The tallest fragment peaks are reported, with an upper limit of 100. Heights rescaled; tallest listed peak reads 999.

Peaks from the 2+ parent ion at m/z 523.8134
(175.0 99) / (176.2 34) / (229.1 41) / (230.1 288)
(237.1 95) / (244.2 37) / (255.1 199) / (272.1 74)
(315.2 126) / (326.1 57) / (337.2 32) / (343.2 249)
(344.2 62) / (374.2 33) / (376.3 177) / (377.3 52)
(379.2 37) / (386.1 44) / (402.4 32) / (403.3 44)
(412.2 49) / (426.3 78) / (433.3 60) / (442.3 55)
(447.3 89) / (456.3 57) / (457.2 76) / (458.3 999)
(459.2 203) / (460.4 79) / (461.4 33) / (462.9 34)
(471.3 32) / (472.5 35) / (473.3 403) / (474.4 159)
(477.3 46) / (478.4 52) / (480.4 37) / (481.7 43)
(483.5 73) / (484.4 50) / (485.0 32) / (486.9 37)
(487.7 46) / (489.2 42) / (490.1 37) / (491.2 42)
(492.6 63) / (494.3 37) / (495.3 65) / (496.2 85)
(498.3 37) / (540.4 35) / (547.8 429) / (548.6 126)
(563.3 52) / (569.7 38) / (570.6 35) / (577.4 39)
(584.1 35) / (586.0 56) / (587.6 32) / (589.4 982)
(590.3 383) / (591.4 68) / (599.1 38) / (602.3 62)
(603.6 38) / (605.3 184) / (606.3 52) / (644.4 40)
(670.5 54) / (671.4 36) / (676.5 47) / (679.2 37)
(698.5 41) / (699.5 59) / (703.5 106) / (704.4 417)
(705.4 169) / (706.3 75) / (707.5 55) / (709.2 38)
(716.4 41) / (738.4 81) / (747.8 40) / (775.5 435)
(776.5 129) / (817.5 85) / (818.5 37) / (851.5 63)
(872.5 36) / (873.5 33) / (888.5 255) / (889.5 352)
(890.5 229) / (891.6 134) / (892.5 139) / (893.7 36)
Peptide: [TMT6plex]-LDFVAPR
Confidence: high, 95%
Modified residues: a TMT 6/10/11-plex tag on the N-terminus
Formula: C46[13C]4H80N11[15N]O12
Monoisotopic mass: 1045.6123 Da
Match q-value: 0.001
Protein: Uncharacterized protein (PECAL_3P28280, A0A8J2SIM1)
Labelled peaks:
458.3  b2
589.4  y5
775.5  b5
704.4  y6 or b4
590.3  y5 13C
343.2  y3 or b1
459.2  b2 13C
255.1  y2-NH3
605.3  b3
776.5  b5 13C
315.2  a1
175.0  y1
272.1  y2
442.3  y4
606.3  b3 13C
577.4  a3
872.5  b6

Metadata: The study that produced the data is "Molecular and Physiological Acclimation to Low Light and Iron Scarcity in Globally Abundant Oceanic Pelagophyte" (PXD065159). Sample species: Pelagomonas calceolata. Enzyme: trypsin. Data were collected with CID fragmentation on LTQ Orbitrap Velos. Fragment m/z values are accurate only to about 0.5.